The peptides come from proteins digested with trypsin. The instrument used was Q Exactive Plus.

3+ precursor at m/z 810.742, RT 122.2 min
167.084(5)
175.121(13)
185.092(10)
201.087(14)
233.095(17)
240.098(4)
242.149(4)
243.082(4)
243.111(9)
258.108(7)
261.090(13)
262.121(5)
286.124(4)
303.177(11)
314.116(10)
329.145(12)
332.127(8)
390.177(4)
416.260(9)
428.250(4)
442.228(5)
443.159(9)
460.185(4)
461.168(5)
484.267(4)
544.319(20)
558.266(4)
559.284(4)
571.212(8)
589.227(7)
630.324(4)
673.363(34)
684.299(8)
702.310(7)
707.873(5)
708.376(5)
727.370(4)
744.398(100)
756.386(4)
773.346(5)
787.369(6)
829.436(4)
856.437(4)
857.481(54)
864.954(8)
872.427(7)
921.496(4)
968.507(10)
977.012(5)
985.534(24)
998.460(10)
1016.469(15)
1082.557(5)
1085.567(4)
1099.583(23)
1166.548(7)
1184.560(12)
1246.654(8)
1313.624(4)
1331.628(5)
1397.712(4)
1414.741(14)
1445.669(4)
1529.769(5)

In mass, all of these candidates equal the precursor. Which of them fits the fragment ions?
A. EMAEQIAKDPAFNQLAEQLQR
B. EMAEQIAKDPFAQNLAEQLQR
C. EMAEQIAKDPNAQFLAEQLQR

Selected: A, EMAEQIAKDPAFNQLAEQLQR. Tally of matched b and y ions: 28 for A, 25 for B and 23 for C.

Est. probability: 99%
What each peak is: [(744.398, "y6"), (857.481, "y7"), (673.363, "y5"), (985.534, "y8"), (1099.583, "y9"), (544.319, "y4"), (233.095, "a2"), (1016.469, "b9"), (201.087, "AE internal"), (1414.741, "y12"), (175.121, "y1"), (261.090, "b2"), (329.145, "AEQ internal"), (1184.560, "b11"), (303.177, "y2"), (314.116, "b3-H2O"), (968.507, "y8-NH3"), (998.460, "b9-H2O"), (416.260, "y3"), (443.159, "b4-H2O"), (332.127, "b3"), (1246.654, "y10"), (864.954, "y15^2"), (571.212, "b5-H2O"), (684.299, "b6-H2O"), (258.108, "EQ internal"), (702.310, "b6"), (589.227, "b5"), (1166.548, "b11-H2O"), (787.369, "b14^2"), (1331.628, "b12"), (1082.557, "y9-NH3"), (1529.769, "y13"), (708.376, "y12^2 13C"), (707.873, "y12^2"), (773.346, "b7"), (461.168, "b4"), (442.228, "AEQI internal"), (977.012, "y17-NH3^2"), (558.266, "PAFNQ internal"), (756.386, "y13-H2O^2"), (1085.567, "y19^2"), (856.437, "y15-NH3^2"), (727.370, "y6-NH3"), (829.436, "y14^2"), (921.496, "y16^2"), (390.177, "FNQ internal"), (484.267, "y8-H2O^2"), (243.082, "b2-H2O"), (242.149, "QI internal"), (428.250, "IAKD internal"), (240.098, "EQ-H2O internal"), (1397.712, "y12-NH3"), (460.185, "MAEQ internal"), (1313.624, "b12-H2O"), (1445.669, "b13")]